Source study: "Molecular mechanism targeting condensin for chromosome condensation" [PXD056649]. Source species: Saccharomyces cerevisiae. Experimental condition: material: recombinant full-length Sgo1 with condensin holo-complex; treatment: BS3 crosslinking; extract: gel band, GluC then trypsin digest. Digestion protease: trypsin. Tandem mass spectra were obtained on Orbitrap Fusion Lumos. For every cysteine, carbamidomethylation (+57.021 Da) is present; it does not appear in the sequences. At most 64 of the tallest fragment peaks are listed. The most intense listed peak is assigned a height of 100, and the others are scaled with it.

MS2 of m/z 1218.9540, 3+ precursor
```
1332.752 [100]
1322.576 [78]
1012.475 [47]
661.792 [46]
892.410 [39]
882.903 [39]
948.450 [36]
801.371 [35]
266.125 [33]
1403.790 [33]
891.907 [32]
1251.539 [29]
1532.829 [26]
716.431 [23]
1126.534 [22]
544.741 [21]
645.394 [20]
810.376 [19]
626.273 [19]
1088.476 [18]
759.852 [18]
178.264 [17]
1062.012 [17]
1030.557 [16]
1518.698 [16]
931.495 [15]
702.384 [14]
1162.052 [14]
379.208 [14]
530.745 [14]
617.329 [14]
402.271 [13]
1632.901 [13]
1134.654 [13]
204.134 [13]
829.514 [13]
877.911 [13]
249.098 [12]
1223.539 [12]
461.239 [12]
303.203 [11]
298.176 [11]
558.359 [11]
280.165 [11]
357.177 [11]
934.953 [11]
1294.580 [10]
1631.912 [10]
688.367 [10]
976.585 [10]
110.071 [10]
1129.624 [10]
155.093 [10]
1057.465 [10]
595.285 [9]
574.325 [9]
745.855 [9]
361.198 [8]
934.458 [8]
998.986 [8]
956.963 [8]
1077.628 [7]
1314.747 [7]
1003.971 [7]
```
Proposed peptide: HQITDTTN[Ammonia-loss]GHYAPVTYIQVEAPTGTFIASGVVVGK
Est. probability: 70%
Interpreted peaks: 110.071: immonium H | 204.134: y2 | 249.098: b2-NH3 | 266.125: b2 | 280.165: PVT-H2O internal | 298.176: PVT internal | 303.203: y3 | 357.177: QVE internal | 361.198: b3-H2O | 379.208: b3 | 402.271: y4 | 461.239: PVTY internal | 544.741: b10²⁺ | 558.359: y6 | 574.325: PVTYI internal | 595.285: b5 | 617.329: PTGTFI internal | 626.273: b11²⁺ | 645.394: y7 | 661.792: b12²⁺ | 702.384: PVTYIQ internal | 716.431: y8 | 759.852: b14²⁺ | 801.371: b15-H2O²⁺ | 810.376: b15²⁺ | 829.514: y9 | 882.903: b16-H2O²⁺ | 891.907: b16²⁺ | 892.410: b16²⁺ iso1 | 948.450: b17²⁺ | 976.585: y10 | 1003.971: b18-NH3²⁺ | 1012.475: b18²⁺ | 1062.012: b19²⁺ | 1077.628: y11 | 1088.476: b10 | 1126.534: b20²⁺ | 1134.654: y12 | 1162.052: b21²⁺ | 1223.539: a11 | 1251.539: b11 | 1294.580: a12 | 1314.747: y14-H2O | 1322.576: b12 | 1332.752: y14 | 1403.790: y15 | 1518.698: b14 | 1532.829: y16 | 1631.912: y17 | 1632.901: y17 iso1